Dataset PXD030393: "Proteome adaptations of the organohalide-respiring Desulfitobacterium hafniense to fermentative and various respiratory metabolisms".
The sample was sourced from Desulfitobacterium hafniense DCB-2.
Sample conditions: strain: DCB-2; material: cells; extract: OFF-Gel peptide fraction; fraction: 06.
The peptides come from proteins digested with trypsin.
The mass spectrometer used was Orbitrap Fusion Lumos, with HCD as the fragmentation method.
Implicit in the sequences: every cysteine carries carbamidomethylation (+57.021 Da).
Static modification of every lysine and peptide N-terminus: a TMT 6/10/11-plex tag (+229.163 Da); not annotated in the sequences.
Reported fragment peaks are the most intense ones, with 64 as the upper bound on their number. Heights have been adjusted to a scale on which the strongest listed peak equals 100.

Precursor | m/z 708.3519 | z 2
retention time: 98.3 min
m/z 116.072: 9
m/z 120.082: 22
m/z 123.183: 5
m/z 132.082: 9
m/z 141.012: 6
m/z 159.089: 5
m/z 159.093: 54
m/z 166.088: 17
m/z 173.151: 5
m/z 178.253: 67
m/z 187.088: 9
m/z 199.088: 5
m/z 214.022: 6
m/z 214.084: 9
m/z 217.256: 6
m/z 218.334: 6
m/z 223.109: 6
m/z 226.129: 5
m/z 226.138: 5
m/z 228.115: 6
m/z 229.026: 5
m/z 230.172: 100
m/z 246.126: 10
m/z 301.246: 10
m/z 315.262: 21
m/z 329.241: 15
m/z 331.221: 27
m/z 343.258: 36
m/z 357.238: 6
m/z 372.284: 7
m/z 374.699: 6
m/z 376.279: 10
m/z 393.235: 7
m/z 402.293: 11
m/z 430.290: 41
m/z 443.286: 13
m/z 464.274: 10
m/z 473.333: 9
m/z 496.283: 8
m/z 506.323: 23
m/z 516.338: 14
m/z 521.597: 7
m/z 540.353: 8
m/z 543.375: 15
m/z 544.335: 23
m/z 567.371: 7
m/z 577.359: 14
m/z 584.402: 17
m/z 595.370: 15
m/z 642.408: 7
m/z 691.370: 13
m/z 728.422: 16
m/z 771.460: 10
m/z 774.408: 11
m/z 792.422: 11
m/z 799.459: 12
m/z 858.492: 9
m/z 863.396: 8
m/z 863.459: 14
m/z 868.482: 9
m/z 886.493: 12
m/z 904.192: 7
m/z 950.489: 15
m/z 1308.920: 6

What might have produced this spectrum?
VNTM(+15.99)TASWGGF 99%

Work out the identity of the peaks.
[(166.088, "y1+"), (223.109, "y2+"), (329.241, "b1+"), (443.286, "b2+"), (544.335, "b3+"), (691.370, "b4+"), (792.422, "b5+"), (863.459, "b6+"), (950.489, "b7+"), (728.422, "b5-CH4SO+"), (774.408, "b5-H2O+"), (799.459, "b6-CH4SO+"), (886.493, "b7-CH4SO+"), (301.246, "a1+"), (516.338, "a3+"), (120.082, "immonium F"), (159.093, "immonium W"), (230.172, "tag ion")]

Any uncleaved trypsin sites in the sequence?
The peptide contains none.

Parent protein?
Flavin reductase like domain-containing protein (Dhaf_2545, B8FV63), residues 35 to 45.